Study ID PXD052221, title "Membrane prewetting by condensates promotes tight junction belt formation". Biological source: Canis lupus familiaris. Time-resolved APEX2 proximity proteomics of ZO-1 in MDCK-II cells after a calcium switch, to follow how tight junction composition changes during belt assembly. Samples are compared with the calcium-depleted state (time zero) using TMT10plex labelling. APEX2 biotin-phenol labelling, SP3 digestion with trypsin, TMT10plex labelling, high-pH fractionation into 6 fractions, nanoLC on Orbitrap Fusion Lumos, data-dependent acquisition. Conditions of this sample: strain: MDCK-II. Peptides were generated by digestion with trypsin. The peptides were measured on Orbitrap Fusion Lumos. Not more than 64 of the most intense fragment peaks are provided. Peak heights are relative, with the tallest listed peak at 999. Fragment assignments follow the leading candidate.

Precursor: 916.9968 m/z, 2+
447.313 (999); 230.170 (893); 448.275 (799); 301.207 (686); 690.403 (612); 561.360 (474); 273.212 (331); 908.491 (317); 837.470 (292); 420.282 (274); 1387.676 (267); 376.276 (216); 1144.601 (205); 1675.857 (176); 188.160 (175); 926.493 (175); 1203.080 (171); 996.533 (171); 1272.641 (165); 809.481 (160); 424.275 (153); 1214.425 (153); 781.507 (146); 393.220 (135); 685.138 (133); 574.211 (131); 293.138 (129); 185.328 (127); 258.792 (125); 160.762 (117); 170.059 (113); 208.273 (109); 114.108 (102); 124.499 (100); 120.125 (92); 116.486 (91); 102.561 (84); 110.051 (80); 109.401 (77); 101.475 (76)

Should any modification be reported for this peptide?
Yes; a TMT 6/10/11-plex tag on the N-terminus and a TMT 6/10/11-plex tag on K12.

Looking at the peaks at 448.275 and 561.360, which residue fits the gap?
Gap: 113.085 | Match: leucine or isoleucine (L/I) | Residue mass: 113.084

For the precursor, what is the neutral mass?
Taking the proton mass 1.00728 off the m/z and then multiplying by 2 gives 1831.979 Da.

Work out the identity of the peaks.
376.276 (y1 +K[TMT6plex]), 447.313 (y2 +A), 1272.641 (y9), 301.207 (b1 +[TMT6plex]-A), 448.275 (b2 +F), 561.360 (b3 +I), 690.403 (b4 +E), 837.470 (b5 +F), 273.212 (a1), 420.282 (a2), 809.481 (a5), 230.170 (whole tag)

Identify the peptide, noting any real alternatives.
[TMT6plex]-AFIEFASFEDAK[TMT6plex] 0.99

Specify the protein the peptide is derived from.
Nucleolin (NCL, A0A8P0SFS6), residues 531 to 542 (not unique: other genes encoding it, 1).

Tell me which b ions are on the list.
b1, b2, b3, b4 and b5.

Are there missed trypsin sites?
Missed sites: 0.